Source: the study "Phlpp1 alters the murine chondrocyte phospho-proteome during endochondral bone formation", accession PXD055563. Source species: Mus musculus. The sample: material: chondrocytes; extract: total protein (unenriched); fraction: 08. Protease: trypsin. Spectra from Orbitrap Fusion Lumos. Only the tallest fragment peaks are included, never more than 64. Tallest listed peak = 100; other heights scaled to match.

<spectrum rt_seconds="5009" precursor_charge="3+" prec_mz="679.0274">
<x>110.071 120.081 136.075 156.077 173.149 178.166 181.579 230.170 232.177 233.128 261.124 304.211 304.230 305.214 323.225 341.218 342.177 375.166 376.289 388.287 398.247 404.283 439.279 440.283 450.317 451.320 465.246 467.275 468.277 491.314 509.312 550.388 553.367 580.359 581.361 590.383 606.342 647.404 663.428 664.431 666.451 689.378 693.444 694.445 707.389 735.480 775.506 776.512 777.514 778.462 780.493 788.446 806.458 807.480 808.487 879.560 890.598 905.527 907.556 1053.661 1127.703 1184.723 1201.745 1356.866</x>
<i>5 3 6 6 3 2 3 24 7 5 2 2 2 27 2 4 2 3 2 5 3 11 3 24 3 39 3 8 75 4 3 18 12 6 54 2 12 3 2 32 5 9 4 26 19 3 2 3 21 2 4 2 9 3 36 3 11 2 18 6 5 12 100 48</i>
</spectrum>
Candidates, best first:
- [+304.2071]-VSDTVVEPYNATLSVH [85%]
PTMs: a TMTpro tag on the N-terminus | Intensity explained: 15% | Backbone bonds with an ion: 8 of 15 | Order not shown by the fragments: E7-L13, S14-V15
Peak annotations:
mz,ion
156.077,y1
342.177,y3
404.283,b1
491.314,b2
606.342,b3
707.389,b4
806.458,b5
905.527,b6
689.378,b4-H2O
788.446,b5-H2O
376.289,a1
778.462,a5
110.071,imm(H)
136.075,imm(Y)
305.214,cleaved tag